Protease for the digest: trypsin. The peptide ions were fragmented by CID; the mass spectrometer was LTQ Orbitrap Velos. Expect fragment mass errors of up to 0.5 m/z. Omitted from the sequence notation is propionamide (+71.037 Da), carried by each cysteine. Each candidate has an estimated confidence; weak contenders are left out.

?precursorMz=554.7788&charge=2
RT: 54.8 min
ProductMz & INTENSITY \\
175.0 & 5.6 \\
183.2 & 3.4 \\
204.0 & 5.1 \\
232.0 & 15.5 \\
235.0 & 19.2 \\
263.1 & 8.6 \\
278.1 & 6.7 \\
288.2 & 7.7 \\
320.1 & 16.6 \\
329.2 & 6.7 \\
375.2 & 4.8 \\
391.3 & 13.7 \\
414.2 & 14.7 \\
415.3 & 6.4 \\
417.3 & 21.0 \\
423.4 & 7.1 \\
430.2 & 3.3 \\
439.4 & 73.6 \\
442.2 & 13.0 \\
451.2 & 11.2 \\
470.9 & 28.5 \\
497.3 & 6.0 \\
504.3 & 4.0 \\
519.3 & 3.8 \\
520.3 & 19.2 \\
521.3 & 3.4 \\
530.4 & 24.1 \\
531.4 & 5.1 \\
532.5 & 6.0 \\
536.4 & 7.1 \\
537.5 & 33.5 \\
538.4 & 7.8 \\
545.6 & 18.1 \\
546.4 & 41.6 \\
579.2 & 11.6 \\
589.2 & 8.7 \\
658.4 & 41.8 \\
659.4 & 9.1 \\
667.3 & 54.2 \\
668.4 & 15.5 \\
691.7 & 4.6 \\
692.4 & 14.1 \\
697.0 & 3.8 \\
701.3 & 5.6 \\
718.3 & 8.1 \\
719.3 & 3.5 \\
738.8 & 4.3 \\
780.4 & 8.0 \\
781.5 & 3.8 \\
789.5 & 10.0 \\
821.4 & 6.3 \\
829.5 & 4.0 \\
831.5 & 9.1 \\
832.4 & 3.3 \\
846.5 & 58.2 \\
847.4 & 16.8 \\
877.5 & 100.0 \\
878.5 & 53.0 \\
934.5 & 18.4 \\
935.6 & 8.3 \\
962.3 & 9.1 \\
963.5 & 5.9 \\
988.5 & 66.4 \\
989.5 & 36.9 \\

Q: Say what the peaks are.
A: y2 +MK (278.1), y3 +L (391.3), y4 +E (520.3), y5 +F (667.3), y6 +I (780.4), y7 +P (877.5), y7^2 (439.4), y8 +G (934.5), b2 +CG (232.0), b3 +P (329.2), b4 +I (442.2), b5 +F (589.2), b6 +E (718.3), b7 +L (831.5), b8 +M (962.3), a2 (204.0), a4 (414.2), parent-H2O^2 (545.6), y4+i (521.3), y5+i (668.4), b6+i (719.3), y6+i (781.5), b7+i (832.4), y7+i (878.5), y8+i (935.6), b8+i (963.5)

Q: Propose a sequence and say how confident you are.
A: CGPIFELMK
Reliability: 99%
Alternative assignments: n/a

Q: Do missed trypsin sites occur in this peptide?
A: Zero missed sites.

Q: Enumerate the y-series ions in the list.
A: y2, y3, y4, y5, y6, y7 and y8.